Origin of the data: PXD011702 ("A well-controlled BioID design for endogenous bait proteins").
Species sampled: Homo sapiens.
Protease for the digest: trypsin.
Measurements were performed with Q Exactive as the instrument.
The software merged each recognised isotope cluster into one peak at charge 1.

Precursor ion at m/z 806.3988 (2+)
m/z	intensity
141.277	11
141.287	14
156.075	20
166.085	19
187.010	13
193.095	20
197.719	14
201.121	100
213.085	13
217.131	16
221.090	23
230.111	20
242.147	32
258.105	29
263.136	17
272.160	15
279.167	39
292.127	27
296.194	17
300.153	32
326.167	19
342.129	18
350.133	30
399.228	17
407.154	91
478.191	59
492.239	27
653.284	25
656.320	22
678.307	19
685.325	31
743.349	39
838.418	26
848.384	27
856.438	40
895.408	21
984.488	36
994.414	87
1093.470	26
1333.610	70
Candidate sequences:
#1 IQEGVESLAGYADIF (confidence 0.99)
Molecular formula: C73H110N16O25
Calculated mass: 1610.7828 Da
Bond coverage: 7 of 14
Protein: Propionyl-CoA carboxylase beta chain, mitochondrial (PCCB, P05166)
Residues: 166-180
Organism: Homo sapiens
Neutral mass: 1610.783 Da
Specificity: one end was not made by the enzyme
Residues whose order the peaks leave open: I1-Q2, E3-E6, A9-G10, Y11-D13
Labelled peaks: int(GYAD) = 407.154 | b13 = 1333.610 | b8 = 856.438 | b7 = 743.349 | y2 = 279.167 | b10 = 984.488 | int(ADI) = 300.153 | b2 = 242.147 | int(YAD) = 350.133 | int(AGY) = 292.127 | b8-H2O = 838.418 | b6 = 656.320 | y1 = 166.085 | int(SLA) = 272.160